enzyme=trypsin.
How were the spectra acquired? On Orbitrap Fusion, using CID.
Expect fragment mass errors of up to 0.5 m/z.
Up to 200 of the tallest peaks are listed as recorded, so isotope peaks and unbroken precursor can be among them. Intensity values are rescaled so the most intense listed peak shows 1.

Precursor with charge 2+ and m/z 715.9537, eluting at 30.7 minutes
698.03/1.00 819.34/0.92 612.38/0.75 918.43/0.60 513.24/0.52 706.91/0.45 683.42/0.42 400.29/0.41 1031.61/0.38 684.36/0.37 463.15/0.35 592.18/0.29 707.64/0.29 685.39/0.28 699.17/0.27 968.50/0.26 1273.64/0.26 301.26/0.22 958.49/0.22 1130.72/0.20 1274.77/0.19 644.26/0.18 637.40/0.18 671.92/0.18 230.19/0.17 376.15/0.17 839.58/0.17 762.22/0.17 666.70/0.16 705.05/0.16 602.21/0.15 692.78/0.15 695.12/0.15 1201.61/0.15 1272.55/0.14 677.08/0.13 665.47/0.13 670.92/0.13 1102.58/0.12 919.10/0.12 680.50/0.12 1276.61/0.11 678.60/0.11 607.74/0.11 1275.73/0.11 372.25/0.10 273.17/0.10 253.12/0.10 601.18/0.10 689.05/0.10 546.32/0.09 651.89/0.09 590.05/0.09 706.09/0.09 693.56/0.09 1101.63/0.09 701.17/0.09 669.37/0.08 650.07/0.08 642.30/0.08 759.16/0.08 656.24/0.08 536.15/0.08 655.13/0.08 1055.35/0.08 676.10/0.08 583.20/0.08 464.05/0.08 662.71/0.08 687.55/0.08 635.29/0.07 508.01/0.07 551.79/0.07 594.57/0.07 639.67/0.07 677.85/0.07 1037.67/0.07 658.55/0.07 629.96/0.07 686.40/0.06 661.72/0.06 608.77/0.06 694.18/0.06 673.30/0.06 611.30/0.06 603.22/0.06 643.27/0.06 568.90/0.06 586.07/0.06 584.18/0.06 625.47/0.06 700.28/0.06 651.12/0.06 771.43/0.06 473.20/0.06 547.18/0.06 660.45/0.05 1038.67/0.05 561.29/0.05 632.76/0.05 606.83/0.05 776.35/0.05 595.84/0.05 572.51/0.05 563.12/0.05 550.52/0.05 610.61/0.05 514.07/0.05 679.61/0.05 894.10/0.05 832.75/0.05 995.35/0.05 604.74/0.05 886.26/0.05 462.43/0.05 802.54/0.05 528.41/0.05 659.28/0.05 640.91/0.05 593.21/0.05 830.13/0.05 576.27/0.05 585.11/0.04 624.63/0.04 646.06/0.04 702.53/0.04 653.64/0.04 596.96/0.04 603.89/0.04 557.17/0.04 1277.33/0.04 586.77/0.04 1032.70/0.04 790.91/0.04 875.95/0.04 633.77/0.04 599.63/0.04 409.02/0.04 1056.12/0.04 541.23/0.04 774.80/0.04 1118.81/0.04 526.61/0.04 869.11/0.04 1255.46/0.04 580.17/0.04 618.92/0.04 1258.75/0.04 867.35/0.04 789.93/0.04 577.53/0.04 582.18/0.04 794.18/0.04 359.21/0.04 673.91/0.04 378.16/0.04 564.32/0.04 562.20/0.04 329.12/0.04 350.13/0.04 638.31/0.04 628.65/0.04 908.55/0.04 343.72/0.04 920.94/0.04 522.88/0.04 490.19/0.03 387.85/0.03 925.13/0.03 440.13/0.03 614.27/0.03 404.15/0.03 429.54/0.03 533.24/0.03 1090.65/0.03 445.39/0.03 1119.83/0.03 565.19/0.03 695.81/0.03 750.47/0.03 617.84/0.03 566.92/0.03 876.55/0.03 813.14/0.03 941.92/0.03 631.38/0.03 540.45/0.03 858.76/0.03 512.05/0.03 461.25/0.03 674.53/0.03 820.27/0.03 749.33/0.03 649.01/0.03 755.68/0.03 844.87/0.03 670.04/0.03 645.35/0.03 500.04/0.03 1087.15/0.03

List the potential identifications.
[+229.1629]-AVIVGK[+42.0106]ESK[+229.1629]
Match probability: 0.99

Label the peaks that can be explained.
376.15 [y1]; 463.15 [y2]; 592.18 [y3]; 762.22 [y4]; 819.34 [y5]; 918.43 [y6]; 1031.61 [y7]; 1130.72 [y8]; 301.26 [b1]; 400.29 [b2]; 513.24 [b3]; 612.38 [b4]; 669.37 [b5]; 839.58 [b6]; 968.50 [b7]; 273.17 [a1]; 372.25 [a2]; 706.91 [prec-H2O(2+)]; 464.05 [y2 13C]; 514.07 [b3 13C]; 593.21 [y3 13C]; 820.27 [y5 13C]; 1032.70 [y7 13C]

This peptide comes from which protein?
Cyclin-dependent kinase 13 (CDK13, Q14004), residues 561 to 569.

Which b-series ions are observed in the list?
b1, b2, b3, b4, b5, b6 and b7.

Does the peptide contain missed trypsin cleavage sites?
Zero missed sites.

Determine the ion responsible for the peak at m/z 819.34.
The signal at m/z 819.34 is annotated y5: the last 5 residues (GKESK), charge 1+.